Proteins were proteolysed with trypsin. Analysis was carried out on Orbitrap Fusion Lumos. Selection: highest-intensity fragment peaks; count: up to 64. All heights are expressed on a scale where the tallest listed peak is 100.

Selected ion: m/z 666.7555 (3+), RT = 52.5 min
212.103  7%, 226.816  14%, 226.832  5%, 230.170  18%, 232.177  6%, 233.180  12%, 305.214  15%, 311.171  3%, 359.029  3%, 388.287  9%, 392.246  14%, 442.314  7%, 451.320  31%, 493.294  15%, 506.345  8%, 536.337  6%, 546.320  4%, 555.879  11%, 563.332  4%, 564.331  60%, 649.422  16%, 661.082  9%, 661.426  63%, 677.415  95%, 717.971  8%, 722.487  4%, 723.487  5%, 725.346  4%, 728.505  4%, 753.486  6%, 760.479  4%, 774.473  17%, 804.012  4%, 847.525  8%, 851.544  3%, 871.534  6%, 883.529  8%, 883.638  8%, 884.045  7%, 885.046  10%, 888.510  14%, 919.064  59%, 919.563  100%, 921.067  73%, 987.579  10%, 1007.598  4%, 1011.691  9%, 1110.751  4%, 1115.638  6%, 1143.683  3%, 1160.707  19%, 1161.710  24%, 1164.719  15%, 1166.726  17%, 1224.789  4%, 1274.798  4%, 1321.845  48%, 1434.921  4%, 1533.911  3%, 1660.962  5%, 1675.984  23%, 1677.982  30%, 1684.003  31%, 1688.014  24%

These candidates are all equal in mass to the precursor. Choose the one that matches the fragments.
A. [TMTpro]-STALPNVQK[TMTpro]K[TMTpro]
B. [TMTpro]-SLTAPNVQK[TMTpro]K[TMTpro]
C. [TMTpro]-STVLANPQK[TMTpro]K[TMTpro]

The answer is A. How many b and y ions match? 20 for A, 17 for B and 12 for C.

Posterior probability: 99%
Fragment annotation:
| m/z | ion |
|---|---|
| 212.10 | internal-PN |
| 305.21 | cleaved tag |
| 311.17 | internal-PNV |
| 392.25 | b1 |
| 442.31 | y2 2+ |
| 451.32 | y1 |
| 493.29 | b2 |
| 506.35 | y3 2+ |
| 536.34 | a3 |
| 546.32 | b3-H2O |
| 555.88 | y4 2+ |
| 564.33 | b3 |
| 649.42 | a4 |
| 661.08 | precursor-NH3 3+ |
| 661.43 | y6 2+ |
| 677.42 | b4 |
| 717.97 | y7 2+ |
| 753.49 | y8 2+ |
| 774.47 | b5 |
| 804.01 | y9 2+ |
| 871.53 | internal-PNVQK[TMTpro] |
| 888.51 | b6 |
| 987.58 | b7 |
| 1110.75 | y4 |
| 1115.64 | b8 |
| 1224.79 | y5 |
| 1321.85 | y6 |
| 1434.92 | y7 |